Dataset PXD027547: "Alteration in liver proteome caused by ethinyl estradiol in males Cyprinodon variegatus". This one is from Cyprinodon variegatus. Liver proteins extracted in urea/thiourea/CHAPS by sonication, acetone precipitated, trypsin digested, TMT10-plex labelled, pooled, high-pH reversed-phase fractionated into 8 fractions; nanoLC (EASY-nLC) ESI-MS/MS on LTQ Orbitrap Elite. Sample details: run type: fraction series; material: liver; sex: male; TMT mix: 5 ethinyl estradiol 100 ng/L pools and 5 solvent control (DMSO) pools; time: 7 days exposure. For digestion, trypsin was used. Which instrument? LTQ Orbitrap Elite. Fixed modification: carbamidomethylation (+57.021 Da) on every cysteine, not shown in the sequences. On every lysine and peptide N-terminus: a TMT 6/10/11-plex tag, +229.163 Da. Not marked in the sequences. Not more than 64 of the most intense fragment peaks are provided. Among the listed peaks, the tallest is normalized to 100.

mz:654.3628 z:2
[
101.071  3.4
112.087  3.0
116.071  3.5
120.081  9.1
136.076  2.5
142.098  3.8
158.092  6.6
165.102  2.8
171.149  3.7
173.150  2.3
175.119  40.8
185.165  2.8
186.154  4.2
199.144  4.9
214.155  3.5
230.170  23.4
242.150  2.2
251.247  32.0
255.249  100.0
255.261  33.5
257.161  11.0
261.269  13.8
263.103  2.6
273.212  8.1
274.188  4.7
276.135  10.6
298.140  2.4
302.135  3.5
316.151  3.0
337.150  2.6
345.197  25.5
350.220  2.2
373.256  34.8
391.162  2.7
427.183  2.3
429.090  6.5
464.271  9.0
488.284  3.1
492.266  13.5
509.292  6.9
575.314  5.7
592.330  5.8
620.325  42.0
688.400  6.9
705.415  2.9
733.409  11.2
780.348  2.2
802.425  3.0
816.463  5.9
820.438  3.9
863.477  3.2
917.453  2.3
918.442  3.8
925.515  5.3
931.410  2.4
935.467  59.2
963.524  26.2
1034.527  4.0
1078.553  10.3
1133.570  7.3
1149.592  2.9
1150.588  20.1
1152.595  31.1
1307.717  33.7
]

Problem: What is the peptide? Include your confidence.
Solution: DFQLSDVVR (high, 99%)

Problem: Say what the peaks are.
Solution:
101.071 → Imm-Q
112.087 → Imm-R-17
120.081 → Imm-F
158.092 → y1-17
171.149 → internal-VV-28
175.119 → y1
199.144 → internal-VV
214.155 → internal-QL-28
230.170 → whole tag
242.150 → internal-QL
257.161 → y2-17
274.188 → y2
276.135 → internal-FQ
298.140 → internal-LSD-18
302.135 → internal-SDV
316.151 → internal-LSD
345.197 → b1
373.256 → y3
464.271 → a2
488.284 → y4
492.266 → b2
575.314 → y5
592.330 → a3
620.325 → b3
688.400 → y6
705.415 → a4
733.409 → b4
802.425 → b5-18
816.463 → y7
820.438 → b5
917.453 → b6-18
918.442 → b6-17
935.467 → b6
963.524 → y8
1034.527 → b7
1307.717 → parent

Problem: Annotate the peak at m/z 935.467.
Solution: The peak at m/z 935.467 is the ion b6, which here means the first 6 residues (DFQLSD), charge 1+.